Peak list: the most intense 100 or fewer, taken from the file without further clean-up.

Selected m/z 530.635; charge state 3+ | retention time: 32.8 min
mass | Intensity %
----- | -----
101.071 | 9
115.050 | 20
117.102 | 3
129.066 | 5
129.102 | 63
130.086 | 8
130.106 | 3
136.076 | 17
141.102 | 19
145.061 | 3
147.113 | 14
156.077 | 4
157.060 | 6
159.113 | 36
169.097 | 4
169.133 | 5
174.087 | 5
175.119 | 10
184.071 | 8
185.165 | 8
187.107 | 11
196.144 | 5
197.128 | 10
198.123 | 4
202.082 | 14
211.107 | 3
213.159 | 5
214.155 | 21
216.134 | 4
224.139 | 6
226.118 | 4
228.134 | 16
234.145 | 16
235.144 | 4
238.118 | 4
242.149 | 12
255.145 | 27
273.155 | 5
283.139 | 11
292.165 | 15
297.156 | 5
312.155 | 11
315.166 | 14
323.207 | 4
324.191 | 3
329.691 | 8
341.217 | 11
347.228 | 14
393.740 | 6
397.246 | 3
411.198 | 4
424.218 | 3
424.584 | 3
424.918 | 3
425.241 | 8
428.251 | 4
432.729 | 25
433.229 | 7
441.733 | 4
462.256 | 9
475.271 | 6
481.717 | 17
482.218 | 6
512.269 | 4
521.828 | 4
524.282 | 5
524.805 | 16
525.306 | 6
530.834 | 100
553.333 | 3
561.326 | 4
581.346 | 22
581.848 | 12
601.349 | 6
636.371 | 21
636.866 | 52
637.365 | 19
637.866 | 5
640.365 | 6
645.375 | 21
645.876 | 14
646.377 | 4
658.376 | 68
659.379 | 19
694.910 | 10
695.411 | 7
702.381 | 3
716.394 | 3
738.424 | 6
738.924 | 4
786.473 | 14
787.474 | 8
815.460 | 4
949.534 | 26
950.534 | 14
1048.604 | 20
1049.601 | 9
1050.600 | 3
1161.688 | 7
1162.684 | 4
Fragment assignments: 101.07 = imm. Q | 115.05 = b1 | 129.10 = y1-H2O | 130.09 = y1-NH3 | 130.11 = y1-H2O 13C | 136.08 = imm. Y | 147.11 = y1 | 159.11 = int. SV-CO | 169.10 = int. SV-H2O | 169.13 = int. PV-CO | 174.09 = a2 | 184.07 = b2-H2O | 185.17 = int. IV-CO | 187.11 = int. SV | 197.13 = int. PV | 202.08 = b2 | 213.16 = int. IV | 214.16 = int. QI-CO | 216.13 = y2-H2O | 228.13 = int. VQ | 234.15 = y2 | 242.15 = int. QI | 273.16 = a3 | 283.14 = b3-H2O | 292.17 = int. YK | 297.16 = int. SVQ-H2O | 312.16 = int. PVD | 315.17 = int. SVQ | 329.69 = y6++ | 341.22 = int. VQI | 347.23 = y3 | 393.74 = y7++ | 411.20 = b4-H2O | 425.24 = int. PVDL | 428.25 = int. SVQI | 462.26 = y4 | 475.27 = y8++ | 512.27 = int. PVDLS | 524.28 = b5-H2O | 524.81 = y9++ | 525.31 = y9++ 13C | 561.33 = y5 | 581.35 = y10++ | 581.85 = y10++ 13C | 636.37 = y11-H2O++ | 636.87 = y11-NH3++ | 637.37 = y11-NH3++ 13C | 637.87 = y11-NH3++ 13C2 | 640.37 = y6-H2O | 645.38 = y11++ | 645.88 = y11++ 13C | 646.38 = y11++ 13C2 | 658.38 = y6 | 659.38 = y6 13C | 694.91 = y12++ | 695.41 = y12++ 13C | 738.42 = y13++ | 738.92 = y13++ 13C | 786.47 = y7 | 787.47 = y7 13C | 949.53 = y8 | 950.53 = y8 13C | 1048.60 = y9 | 1049.60 = y9 13C | 1050.60 = y9 13C2 | 1161.69 = y10 | 1162.68 = y10 13C
Best candidate: (cam)-GSVQIVYKPVDLSK - 55%

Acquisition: Peptides were generated by digestion with trypsin. Instrument of acquisition: Q Exactive.